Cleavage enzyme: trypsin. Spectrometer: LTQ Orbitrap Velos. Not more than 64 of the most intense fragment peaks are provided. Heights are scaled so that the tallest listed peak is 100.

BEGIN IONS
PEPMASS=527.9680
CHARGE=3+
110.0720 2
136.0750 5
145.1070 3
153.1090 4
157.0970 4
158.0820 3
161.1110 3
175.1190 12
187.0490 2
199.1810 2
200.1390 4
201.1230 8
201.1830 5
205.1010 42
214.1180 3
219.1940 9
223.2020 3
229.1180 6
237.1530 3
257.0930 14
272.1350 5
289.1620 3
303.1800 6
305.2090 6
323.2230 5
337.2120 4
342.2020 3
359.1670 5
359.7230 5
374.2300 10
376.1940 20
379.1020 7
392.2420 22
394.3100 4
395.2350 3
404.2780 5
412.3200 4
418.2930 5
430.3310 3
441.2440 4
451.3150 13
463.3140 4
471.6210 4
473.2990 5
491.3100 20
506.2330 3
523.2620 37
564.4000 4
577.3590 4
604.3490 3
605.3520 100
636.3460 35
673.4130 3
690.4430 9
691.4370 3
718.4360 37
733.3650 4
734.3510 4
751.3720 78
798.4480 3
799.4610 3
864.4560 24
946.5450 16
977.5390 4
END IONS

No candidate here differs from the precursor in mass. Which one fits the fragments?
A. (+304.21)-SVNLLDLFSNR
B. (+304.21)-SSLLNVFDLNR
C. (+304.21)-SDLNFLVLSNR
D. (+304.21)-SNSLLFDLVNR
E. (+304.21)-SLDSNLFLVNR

Answer: A, (+304.21)-SVNLLDLFSNR. For the b and y ions, the match counts are 13 for A, 3 for B, 4 for C, 3 for D and 3 for E.

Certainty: almost certain
Fragment assignments:
175.1190  y1
201.1230  LD-CO internal
214.1180  VN internal
229.1180  LD internal
272.1350  y2-NH3
289.1620  y2
342.2020  LLD internal
359.1670  y3-NH3
376.1940  y3
392.2420  b1
463.3140  a2
473.2990  b2-H2O
491.3100  b2
506.2330  y4-NH3
523.2620  y4
577.3590  a3
605.3520  b3
636.3460  y5
690.4430  a4
718.4360  b4
733.3650  y6-H2O
734.3510  y6-NH3
751.3720  y6
864.4560  y7
946.5450  b6
977.5390  y8